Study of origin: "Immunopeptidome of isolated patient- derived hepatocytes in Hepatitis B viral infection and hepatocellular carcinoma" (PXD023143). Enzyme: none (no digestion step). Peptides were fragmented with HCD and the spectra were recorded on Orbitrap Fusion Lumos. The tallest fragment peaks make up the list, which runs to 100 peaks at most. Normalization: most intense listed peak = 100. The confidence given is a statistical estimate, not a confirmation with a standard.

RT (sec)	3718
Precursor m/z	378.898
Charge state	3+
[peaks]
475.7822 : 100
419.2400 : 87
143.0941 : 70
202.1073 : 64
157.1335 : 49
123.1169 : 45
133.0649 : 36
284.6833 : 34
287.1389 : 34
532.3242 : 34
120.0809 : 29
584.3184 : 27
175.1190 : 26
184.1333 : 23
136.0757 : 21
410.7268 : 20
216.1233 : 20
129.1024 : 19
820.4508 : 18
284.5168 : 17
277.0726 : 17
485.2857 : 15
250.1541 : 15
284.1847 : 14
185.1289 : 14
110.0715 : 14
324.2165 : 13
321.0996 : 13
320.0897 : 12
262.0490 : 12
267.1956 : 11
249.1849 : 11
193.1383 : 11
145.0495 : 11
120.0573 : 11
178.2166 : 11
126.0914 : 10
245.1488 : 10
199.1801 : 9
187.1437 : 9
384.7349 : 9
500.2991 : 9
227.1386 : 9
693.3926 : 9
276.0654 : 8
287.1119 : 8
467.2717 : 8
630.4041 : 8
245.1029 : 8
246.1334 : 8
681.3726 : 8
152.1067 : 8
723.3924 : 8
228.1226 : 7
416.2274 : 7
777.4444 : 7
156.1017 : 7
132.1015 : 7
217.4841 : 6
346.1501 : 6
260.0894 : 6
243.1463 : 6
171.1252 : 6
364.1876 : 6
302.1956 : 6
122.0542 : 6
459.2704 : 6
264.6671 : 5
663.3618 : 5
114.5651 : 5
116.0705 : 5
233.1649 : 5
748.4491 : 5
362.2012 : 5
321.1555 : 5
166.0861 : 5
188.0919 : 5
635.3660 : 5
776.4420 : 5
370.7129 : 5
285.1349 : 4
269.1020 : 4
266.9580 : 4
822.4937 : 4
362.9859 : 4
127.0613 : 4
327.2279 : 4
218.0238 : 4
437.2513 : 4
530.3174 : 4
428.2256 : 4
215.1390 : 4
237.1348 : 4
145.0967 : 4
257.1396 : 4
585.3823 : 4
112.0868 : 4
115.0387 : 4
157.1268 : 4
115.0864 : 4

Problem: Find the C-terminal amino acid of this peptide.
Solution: Residue: arginine (R).

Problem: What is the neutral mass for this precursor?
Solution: In daltons, 1133.672, from (m/z − 1.00728) × 3.

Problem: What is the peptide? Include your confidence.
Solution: ALLPRFVYR
Certainty: almost certain, 99%
Also possible: n/a

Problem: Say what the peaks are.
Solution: y1 +R = 175.1190; y3 +VY = 437.2513; y4 +F = 584.3184; y5²⁺ +R = 370.7129; y6²⁺ +P = 419.2400; y7²⁺ +L = 475.7822; y8²⁺ +L = 532.3242; b2 +AL = 185.1289; y2-NH3 = 321.1555; y5-NH3 = 723.3924; y5-NH3²⁺ = 362.2012; y6-NH3 = 820.4508; y6-NH3²⁺ = 410.7268; y7-NH3²⁺ = 467.2717; a2 = 157.1335; PRFV internal = 500.2991; PRFVY internal = 663.3618; immonium R-NH3 = 112.0868; immonium F = 120.0809; immonium Y = 136.0757

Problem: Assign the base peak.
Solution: The peak at m/z 475.7822 comes from y7²⁺, that is, the last 7 residues (LPRFVYR), charge 2+.

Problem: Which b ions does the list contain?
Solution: b2.

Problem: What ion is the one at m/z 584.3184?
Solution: The identity of the m/z 584.3184 peak is y4: the last 4 residues (FVYR), charge 1+.